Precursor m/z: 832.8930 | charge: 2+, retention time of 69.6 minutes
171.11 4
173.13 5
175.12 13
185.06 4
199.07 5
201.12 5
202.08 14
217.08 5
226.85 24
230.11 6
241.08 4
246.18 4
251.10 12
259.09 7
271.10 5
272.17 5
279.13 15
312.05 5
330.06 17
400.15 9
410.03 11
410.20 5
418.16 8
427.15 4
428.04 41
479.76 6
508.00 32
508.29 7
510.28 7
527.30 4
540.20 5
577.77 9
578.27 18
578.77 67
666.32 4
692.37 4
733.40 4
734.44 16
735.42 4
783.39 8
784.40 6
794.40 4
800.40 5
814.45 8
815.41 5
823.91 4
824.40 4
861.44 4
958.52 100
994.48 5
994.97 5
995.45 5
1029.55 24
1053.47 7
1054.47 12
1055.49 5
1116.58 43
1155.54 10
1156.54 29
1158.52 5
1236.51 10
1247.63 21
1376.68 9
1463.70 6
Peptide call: NSSEMSAPQMQSVLR (99%)
Modified residues: none; Calculated mass: 1663.7658 Da; Explained intensity: 35%; Bonds covered: 8 of 14; Source protein: Galactitol 1-phosphate 5-dehydrogenase (gatD, P0A9S4); Protein positions: 211-225
Matched peaks: 175.12: y1 | 185.06: b2-NH3 | 202.08: b2 | 271.10: b3-H2O | 400.15: b4-H2O | 418.16: b4 | 479.76: y8 2+ | 733.40: y6 | 958.52: y8 | 1029.55: y9 | 1116.58: y10 | 1247.63: y11 | 1376.68: y12 | 1463.70: y13

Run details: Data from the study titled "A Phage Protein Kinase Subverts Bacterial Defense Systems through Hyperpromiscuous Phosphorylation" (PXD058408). organism=Escherichia coli. The sample: material: cells. The proteins were cleaved with trypsin. Fragmentation technique: HCD.